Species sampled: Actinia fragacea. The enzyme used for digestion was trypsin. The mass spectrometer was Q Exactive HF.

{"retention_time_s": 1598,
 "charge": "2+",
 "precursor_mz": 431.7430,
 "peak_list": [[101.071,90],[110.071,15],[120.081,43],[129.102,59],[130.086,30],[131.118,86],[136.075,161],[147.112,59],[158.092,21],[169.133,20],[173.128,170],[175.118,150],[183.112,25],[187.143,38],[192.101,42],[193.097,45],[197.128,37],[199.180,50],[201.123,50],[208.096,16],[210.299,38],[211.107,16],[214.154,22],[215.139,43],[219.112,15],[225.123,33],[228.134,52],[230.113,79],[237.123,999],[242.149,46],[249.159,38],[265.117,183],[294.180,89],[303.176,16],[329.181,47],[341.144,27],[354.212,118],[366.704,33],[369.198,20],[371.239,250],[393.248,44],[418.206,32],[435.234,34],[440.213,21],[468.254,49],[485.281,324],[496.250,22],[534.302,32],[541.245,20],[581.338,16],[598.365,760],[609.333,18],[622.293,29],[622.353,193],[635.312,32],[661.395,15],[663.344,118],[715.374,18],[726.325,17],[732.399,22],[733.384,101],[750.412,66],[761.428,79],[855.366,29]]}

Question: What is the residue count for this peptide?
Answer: Residue count: 7.

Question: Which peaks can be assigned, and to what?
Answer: 136.08 Imm-Y, 158.09 y1-NH3+, 169.13 int(PV-CO), 175.12 y1+, 197.13 int(PV), 228.13 int(LN), 237.12 a2+, 265.12 b2+, 354.21 y3-NH3+, 371.24 y3+, 468.25 y4-NH3+, 485.28 y4+, 581.34 y5-NH3+, 598.37 y5+, 761.43 y6+

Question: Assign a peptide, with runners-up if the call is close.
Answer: TYLNPVR
Certainty: 99%
Further peaks fit a co-eluting peptide: LTIIENAGDGHR, charge 3, m/z 432.56; its peaks: 215.14 b2+, 369.20 y3+, 541.25 y5+, 726.33 y7+, 855.37 y8+